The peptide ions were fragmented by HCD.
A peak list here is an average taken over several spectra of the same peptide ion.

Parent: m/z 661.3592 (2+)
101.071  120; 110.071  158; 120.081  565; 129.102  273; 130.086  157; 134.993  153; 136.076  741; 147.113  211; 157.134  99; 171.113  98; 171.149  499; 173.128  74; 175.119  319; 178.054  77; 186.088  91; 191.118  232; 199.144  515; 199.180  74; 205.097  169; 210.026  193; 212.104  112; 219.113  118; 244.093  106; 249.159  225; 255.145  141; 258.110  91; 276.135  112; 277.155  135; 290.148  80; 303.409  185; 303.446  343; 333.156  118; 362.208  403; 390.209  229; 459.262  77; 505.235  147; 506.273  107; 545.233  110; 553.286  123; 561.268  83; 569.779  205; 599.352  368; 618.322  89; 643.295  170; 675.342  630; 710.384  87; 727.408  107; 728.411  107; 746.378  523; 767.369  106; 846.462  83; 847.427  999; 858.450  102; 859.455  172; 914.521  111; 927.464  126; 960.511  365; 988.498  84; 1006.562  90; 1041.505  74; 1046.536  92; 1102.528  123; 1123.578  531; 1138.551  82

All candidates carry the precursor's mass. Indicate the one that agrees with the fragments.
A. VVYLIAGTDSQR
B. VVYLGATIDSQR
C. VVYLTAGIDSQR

Answer: C
Series b and y, matched ions: 8 for A, 9 for B and 11 for C.

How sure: very strong
Ion assignments: [(847.427, "y8"), (136.076, "immonium Y"), (675.342, "y6"), (1123.578, "y10"), (746.378, "y7"), (199.144, "b2"), (171.149, "a2"), (362.208, "b3"), (960.511, "y9"), (175.119, "y1"), (390.209, "y3"), (249.159, "internal-YL-28"), (505.235, "y4"), (277.155, "internal-YL"), (553.286, "y10-18^2+"), (101.071, "immonium Q"), (171.113, "internal-GI"), (618.322, "y5")]